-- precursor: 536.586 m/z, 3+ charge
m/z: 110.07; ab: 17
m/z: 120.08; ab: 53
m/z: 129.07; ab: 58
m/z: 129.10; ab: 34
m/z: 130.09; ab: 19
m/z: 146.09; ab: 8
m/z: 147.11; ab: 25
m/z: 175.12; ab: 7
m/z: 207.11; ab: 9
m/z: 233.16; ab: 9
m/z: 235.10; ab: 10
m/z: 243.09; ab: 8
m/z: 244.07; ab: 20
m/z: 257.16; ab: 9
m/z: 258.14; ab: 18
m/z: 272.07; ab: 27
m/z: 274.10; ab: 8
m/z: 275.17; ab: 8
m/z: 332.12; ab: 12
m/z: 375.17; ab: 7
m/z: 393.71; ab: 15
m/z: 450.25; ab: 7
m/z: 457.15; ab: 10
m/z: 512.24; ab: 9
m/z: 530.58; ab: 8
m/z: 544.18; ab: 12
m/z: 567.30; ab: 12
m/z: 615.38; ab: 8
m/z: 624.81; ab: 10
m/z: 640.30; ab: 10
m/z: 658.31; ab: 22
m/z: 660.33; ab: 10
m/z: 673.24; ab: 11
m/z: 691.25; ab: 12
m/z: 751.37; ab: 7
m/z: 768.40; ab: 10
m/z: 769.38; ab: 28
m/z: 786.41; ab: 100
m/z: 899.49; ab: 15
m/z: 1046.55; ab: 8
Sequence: QC(cam)ADSFIPREEQK (confidence 0.99)
Mods: carbamidomethylation on C2
Theoretical neutral mass: 1606.7410 Da
Intensity explained: 69%
Bonds covered: 8 of 12
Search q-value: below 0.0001
Observed mass: 1606.736 Da
Residues whose order the peaks leave open: Q1-C2, P8-E11
Fragment matches:
147.11  y1+
275.17  y2+
786.41  y6+
393.71  y6++
899.49  y7+
450.25  y7++
1046.55  y8+
567.30  y9++
624.81  y10++
660.33  y11++
129.10  y1-H2O+
130.09  y1-NH3+
257.16  y2-H2O+
258.14  y2-NH3+
768.40  y6-H2O+
769.38  y6-NH3+
272.07  b2-NH3+
457.15  b4-H2O+
544.18  b5-H2O+
691.25  b6-H2O+
530.58  parent-H2O+++
274.10  ADS internal
512.24  PREE internal
640.30  PREEQ internal
120.08  imm. F

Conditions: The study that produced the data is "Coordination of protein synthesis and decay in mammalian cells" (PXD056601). This sample is of Mus musculus origin. Proteins were digested with trypsin. Instrument: Orbitrap Exploris 480; fragmentation: HCD.